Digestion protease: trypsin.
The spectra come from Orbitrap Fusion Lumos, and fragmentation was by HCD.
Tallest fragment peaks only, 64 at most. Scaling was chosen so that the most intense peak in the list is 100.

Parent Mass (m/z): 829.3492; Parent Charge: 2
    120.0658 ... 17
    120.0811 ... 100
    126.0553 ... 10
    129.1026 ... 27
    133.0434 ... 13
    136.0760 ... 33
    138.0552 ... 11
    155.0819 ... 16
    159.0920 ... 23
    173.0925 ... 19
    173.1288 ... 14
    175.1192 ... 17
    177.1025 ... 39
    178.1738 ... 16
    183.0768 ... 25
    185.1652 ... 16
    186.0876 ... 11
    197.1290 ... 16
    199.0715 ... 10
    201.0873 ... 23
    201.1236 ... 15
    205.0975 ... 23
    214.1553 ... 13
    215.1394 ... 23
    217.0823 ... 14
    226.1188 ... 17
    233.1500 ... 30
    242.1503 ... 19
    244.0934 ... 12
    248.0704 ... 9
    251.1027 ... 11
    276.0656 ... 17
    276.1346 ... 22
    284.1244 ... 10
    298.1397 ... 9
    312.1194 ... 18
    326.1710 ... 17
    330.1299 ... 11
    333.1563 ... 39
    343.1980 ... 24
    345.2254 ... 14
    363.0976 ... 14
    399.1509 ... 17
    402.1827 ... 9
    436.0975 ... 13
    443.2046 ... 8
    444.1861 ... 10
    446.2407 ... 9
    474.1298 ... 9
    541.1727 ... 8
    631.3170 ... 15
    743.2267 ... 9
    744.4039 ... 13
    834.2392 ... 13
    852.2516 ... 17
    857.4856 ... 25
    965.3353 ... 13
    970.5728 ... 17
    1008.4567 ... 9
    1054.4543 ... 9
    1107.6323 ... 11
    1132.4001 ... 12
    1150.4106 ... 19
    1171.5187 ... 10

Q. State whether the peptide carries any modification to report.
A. Yes, list carbamidomethylation on C5 and carbamidomethylation on C7.

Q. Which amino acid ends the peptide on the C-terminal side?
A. Residue: threonine (T).

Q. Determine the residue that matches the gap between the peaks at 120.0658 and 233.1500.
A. The spacing comes out at 113.0842. That corresponds to leucine or isoleucine (L/I), residue mass 113.0841.

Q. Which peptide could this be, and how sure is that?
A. EAESC[+57.0215]DC[+57.0215]LQGFQLT
Posterior probability: 0.99

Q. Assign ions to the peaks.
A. [(120.0658, "y1 +T"), (233.1500, "y2 +L"), (201.0873, "b2 +EA"), (330.1299, "b3 +E"), (852.2516, "b7"), (965.3353, "b8 +L"), (1150.4106, "b10 +QG"), (215.1394, "y2-H2O"), (343.1980, "y3-H2O"), (183.0768, "b2-H2O"), (312.1194, "b3-H2O"), (399.1509, "b4-H2O"), (834.2392, "b7-H2O"), (1132.4001, "b10-H2O"), (173.0925, "a2"), (333.1563, "int. QGF"), (363.0976, "int. SC[+57.0215]D"), (402.1827, "int. C[+57.0215]LQ"), (436.0975, "int. C[+57.0215]DC[+57.0215]"), (446.2407, "int. LQGF"), (120.0811, "imm(F)"), (133.0434, "imm(C(cam))")]

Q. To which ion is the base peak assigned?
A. The ion imm(F) gives the peak at m/z 120.0811; it corresponds to the immonium ion of phenylalanine.

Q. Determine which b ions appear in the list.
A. b2, b3, b7, b8 and b10.